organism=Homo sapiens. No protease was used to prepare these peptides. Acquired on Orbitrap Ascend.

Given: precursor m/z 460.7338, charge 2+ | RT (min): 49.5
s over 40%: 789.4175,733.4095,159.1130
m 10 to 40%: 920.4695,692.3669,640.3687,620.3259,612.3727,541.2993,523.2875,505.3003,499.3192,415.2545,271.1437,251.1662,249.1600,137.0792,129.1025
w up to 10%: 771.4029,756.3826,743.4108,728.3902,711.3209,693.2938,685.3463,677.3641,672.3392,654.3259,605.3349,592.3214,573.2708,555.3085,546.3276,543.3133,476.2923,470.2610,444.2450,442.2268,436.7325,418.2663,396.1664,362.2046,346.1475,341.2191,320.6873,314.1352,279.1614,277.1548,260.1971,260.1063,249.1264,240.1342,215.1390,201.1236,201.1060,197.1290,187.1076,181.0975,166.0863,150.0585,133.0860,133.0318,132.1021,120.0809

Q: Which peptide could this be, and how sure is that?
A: MPSEKVVM
P(correct): 0.99

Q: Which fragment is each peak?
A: y7 at 789.4175, PSEKVV internal at 640.3687, y6 at 692.3669, PSEKV internal at 541.2993, PSEK internal at 442.2268, y1 at 150.0585, SEKV internal at 444.2450, b7 at 771.4029, a7 at 743.4108, b6 at 672.3392, y2 at 249.1264, b5 at 573.2708, y5 at 605.3349, PSE internal at 314.1352, b6-H2O at 654.3259, a2 at 201.1060, y4 at 476.2923

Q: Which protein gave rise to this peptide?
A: Chitinase-3-like protein 2 (CHI3L2, Q15782), residues 257 to 264.

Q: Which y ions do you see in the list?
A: y1, y2, y4, y5, y6 and y7.

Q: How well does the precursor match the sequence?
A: From the calculated m/z, 460.7326, an error of +2.5 ppm follows.